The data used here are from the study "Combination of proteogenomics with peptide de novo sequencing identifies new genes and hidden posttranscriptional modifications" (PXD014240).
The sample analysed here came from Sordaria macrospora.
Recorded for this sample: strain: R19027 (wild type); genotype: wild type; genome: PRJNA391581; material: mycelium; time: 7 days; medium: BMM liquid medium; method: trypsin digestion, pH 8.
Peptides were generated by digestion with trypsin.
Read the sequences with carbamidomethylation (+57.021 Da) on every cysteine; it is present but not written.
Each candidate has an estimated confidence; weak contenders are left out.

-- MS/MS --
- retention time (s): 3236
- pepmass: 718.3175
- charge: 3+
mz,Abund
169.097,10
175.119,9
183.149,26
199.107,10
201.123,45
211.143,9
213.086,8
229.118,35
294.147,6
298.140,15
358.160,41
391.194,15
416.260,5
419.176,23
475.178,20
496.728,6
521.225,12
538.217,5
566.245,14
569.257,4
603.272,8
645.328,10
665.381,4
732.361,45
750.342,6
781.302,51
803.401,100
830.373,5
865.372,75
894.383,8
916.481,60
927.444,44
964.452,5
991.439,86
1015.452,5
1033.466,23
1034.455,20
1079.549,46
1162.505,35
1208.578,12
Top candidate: KDFPDFDPAEPINEDEM[+15.9949]K
Confidence: near certain
Mods: oxidation on M17
Chemical formula: C94H137N21O35S
Calculated mass: 2151.9307 Da
Error: +0.0 ppm
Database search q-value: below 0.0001
From protein: Protein PBDC1 homolog (SMACR_08614, A0A8S8ZHK7)
Peaks accounted for:
* 294.147 = y2
* 538.217 = y4
* 781.302 = y6
* 894.383 = y7
* 991.439 = y8
* 391.194 = b3
* 603.272 = b5
* 750.342 = b6
* 865.372 = b7
* 1033.466 = b9
* 1162.505 = b10
* 927.444 = y8-CH4SO
* 1015.452 = b9-H2O
* 298.140 = int PAE
* 475.178 = int DFPD
* 569.257 = int PINED
Apparently also in the isolation window: DLEYLASNDLQR, 2+, precursor 718.85. Ions: y1 175.119, b2 229.118, b3 358.160, y3 416.260, b4 521.225, y5 645.328, y6 732.361, y7 803.401, y8 916.481, y9 1079.549